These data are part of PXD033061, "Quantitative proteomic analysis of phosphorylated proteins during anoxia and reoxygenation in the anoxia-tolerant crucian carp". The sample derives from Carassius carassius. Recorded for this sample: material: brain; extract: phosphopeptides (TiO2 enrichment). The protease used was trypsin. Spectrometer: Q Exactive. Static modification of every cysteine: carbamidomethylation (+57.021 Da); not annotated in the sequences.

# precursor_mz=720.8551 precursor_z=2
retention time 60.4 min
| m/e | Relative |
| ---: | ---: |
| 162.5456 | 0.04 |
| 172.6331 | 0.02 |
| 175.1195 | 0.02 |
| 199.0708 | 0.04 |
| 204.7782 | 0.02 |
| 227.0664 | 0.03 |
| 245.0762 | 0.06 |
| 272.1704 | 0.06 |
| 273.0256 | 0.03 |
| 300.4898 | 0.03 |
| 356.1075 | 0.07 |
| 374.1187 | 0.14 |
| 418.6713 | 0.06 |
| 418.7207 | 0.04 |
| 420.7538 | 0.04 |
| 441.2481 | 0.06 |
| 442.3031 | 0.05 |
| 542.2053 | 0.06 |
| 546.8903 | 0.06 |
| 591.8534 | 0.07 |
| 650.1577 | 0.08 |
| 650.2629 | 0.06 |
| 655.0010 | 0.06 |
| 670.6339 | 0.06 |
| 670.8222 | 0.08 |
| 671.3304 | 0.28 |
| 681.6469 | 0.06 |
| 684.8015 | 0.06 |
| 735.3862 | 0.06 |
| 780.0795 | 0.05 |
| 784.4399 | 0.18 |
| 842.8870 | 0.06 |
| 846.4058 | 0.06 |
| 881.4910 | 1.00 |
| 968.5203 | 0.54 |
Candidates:
  EDEVSPPMNPVVK - 0.99
Modifications: none
Formula: C62H101N15O22S
Calculated monoisotopic mass: 1439.6966 Da
Error: -0.7 ppm
Bonds covered: 6 of 12
Neutral mass: 1439.696 Da
Order not shown by the fragments: E1-D2, P7-N9, P10-K13
Assignments:
b2-H2O 227.0664
b2 245.0762
b3-H2O 356.1075
b3 374.1187
y8++ 441.2481
y4 442.3031
b5-H2O 542.2053
y7 784.4399
y8 881.4910
y9 968.5203